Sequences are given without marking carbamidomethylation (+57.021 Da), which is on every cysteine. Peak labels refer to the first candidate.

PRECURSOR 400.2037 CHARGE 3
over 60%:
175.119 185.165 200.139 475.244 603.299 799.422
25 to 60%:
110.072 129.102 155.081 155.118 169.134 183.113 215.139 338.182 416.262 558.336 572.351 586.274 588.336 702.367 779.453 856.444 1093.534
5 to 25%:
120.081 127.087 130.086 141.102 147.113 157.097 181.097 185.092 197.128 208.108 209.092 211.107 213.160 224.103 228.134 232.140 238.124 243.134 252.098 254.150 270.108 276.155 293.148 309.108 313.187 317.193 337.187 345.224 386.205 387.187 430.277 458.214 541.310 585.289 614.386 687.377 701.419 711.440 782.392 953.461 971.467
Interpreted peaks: 175.119 -> y1 +R, 338.182 -> y2 +Y, 475.244 -> y3 +H, 238.124 -> y3 2+, 603.299 -> y4 +Q, 702.367 -> y5 +V, 799.422 -> y6 +P, 856.444 -> y7 +G, 971.467 -> y8 +D, 228.134 -> b2 +NL, 458.214 -> y3-NH3, 585.289 -> y4-H2O, 586.274 -> y4-NH3, 782.392 -> y6-NH3, 953.461 -> y8-H2O, 211.107 -> b2-NH3, 200.139 -> a2, 127.087 -> int GP-CO, 155.081 -> int GP, 169.134 -> int PV-CO, 197.128 -> int PV, 254.150 -> int GPV, 270.108 -> int DGP, 110.072 -> immonium H
Possible sequences:
1. NLDGPVQHYR | very strong
PTMs: none
Theoretical neutral mass: 1197.5891 Da
Precursor error: +0.2 ppm

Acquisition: Organisms in this study: Spodoptera frugiperda and Trichoplusia ni. The peptides come from proteins digested with trypsin. The peak lists were processed by MaxQuant, which moves fragments of known charge to their 1+ m/z.